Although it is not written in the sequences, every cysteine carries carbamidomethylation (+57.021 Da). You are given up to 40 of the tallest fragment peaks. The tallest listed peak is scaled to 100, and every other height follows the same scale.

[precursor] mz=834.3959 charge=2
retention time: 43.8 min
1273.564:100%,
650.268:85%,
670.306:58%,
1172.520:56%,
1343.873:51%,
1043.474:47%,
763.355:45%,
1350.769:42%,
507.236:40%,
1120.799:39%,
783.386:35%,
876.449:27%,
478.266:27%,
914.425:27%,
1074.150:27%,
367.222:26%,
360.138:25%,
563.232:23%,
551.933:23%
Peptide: (pyro)-QGIITEEMLYCATR (almost certain, 99%)
Elemental formula: C71H114N18O24S2
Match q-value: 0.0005
Observed mass: 1666.777 Da
Order not shown by the fragments: Q1-I4, C11-R14
Assigned peaks: [(507.24, "y4"), (670.31, "y5"), (783.39, "y6"), (914.43, "y7"), (1043.47, "y8"), (1172.52, "y9"), (1273.56, "y10"), (478.27, "b5-H2O")]

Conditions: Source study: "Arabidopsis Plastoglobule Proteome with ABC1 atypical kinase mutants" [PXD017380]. Sample origin: Arabidopsis thaliana. Conditions of this sample: strain: Col-0; time: 2.5 weeks growth; medium: soil, 16 hour photoperiod. Digestion protease: trypsin. MS/MS acquired on Q Exactive.